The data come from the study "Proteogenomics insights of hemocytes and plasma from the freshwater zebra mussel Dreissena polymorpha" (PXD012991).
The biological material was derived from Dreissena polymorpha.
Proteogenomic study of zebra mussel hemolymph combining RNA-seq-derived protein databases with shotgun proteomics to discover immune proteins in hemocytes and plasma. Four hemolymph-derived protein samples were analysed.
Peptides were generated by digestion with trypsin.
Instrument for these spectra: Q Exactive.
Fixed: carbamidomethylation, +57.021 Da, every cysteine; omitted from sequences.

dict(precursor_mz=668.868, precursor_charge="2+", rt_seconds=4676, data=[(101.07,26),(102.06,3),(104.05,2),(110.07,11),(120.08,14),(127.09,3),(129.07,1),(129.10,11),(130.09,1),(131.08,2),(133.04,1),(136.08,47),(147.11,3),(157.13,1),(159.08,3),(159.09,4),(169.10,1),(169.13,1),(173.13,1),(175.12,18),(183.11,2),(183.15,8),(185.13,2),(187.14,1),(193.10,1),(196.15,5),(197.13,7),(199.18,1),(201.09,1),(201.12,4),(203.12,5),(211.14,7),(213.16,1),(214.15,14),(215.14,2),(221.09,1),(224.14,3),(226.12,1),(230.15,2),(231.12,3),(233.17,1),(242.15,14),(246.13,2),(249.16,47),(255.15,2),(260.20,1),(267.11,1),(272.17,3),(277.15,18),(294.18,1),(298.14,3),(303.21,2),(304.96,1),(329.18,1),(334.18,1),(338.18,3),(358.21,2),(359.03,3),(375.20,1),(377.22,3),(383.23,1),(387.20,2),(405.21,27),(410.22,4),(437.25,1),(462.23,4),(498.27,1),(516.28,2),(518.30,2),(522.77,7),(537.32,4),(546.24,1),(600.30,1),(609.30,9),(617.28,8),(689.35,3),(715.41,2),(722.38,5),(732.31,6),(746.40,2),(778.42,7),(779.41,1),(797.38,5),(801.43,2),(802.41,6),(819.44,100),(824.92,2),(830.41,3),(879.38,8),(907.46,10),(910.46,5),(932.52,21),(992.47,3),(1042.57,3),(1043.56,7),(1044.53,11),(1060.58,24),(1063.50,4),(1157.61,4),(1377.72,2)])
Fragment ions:
175.12	y1 +R
375.20	y3 +AE
462.23	y4 +S
609.30	y5 +F
722.38	y6 +L
819.44	y7 +P
410.22	y7^2
932.52	y8 +L
1060.58	y9 +Q
277.15	b2 +YI
405.21	b3 +Q
518.30	b4 +L
801.43	y7-H2O
802.41	y7-NH3
1042.57	y9-H2O
1043.56	y9-NH3
387.20	b3-H2O
249.16	a2
377.22	a3
131.08	internal SA-CO
159.08	internal SA
183.15	internal LP-CO
201.09	internal AE
211.14	internal LP
214.15	internal IQ-CO
242.15	internal IQ
358.21	internal PLF
516.28	internal PLFSA
101.07	imm. Q
102.06	imm. E
120.08	imm. F
136.08	imm. Y
Assignment: YIQLPLFSAER
Posterior probability: 0.99
Modifications: none; Calculated monoisotopic mass: 1335.7187 Da; Intensity explained: 68%; From protein: Signal recognition particle subunit SRP68 (DPMN_025743, A0A9D4RC41); Measured neutral mass: 1335.721 Da
Apparently also in the isolation window: MVVTGAAAEIALFDACNPR/3 at m/z 669.33, with b2 231.12, y2 272.17, y4 546.24, y5 617.28, y6 732.31, b9 830.41, y7 879.38, y8 992.47, y9 1063.50